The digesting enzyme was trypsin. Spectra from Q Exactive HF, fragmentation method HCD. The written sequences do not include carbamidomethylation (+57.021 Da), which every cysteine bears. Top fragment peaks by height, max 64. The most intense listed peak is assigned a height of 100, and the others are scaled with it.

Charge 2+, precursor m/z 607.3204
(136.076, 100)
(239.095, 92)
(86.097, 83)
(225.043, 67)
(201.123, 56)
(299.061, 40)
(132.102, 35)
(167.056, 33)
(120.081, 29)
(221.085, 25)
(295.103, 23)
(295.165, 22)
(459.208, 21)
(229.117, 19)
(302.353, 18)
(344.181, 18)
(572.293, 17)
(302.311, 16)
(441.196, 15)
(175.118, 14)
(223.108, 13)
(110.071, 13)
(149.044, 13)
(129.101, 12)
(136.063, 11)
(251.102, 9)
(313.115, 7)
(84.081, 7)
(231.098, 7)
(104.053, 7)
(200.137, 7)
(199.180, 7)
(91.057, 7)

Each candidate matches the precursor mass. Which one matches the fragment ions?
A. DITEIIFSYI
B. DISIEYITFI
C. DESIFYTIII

Which one? A, DITEIIFSYI.

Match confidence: 99%
Fragment matches: 132.102 y1 | 295.165 y2 | 229.117 b2 | 459.208 b4 | 572.293 b5 | 441.196 b4-H2O | 201.123 a2 | 223.108 SY-CO internal | 231.098 TE internal | 251.102 SY internal | 344.181 ITE internal | 86.097 imm(L/I) | 120.081 imm(F) | 136.076 imm(Y)